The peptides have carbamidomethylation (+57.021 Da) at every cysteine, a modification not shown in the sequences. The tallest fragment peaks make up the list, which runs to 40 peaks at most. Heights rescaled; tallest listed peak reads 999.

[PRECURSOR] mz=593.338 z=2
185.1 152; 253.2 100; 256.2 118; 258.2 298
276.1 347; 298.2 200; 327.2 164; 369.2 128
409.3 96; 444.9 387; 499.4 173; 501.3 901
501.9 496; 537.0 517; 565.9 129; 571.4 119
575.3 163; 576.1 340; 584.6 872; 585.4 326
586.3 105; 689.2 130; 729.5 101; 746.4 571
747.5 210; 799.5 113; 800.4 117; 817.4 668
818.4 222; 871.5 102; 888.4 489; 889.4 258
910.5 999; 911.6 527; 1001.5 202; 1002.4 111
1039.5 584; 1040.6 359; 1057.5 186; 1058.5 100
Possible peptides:
- LALAAGRQEEK 99%
Elemental formula: C50H88N16O17
Monoisotopic mass: 1184.6513 Da
Intensity explained: 79%
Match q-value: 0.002
Precursor neutral mass: 1184.661 Da
Termini: one end was not made by the enzyme
Stretches of unproven order: Q8-E9
Fragment annotation:
185.1 152 <b_2>; 253.2 100 <unknown>; 256.2 118 <unknown>; 258.2 298 <y_2-18>
276.1 347 <y_2>; 298.2 200 <b_3>; 327.2 164 <b_7^2>; 369.2 128 <b_4>
409.3 96 <y_7^2>; 444.9 387 <y_8^2>; 499.4 173 <unknown>; 501.3 901 <y_9^2>
501.9 496 <unknown>; 537.0 517 <y_10^2>; 565.9 129 <unknown>; 571.4 119 <unknown>
575.3 163 <unknown>; 576.1 340 <unknown>; 584.6 872 <parent-18^2>; 585.4 326 <unknown>
586.3 105 <unknown>; 689.2 130 <y_5>; 729.5 101 <unknown>; 746.4 571 <y_6>
747.5 210 <y_6 isotope>; 799.5 113 <unknown>; 800.4 117 <y_7-17>; 817.4 668 <y_7>
818.4 222 <y_7 isotope>; 871.5 102 <y_8-17>; 888.4 489 <y_8>; 889.4 258 <y_8 isotope>
910.5 999 <b_9>; 911.6 527 <b_9 isotope>; 1001.5 202 <y_9>; 1002.4 111 <y_9 isotope>
1039.5 584 <b_10>; 1040.6 359 <b_10 isotope>; 1057.5 186 <unknown>; 1058.5 100 <unknown>

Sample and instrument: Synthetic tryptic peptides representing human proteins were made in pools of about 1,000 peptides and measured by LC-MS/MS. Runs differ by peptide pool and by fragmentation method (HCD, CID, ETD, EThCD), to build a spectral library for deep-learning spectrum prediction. Recorded for this sample: run type: standard; material: synthetic tryptic peptide pool. Instrument: Orbitrap Fusion ETD (fragmentation by CID). Expect fragment mass errors of up to 0.5 m/z. The peptides are synthetic standards.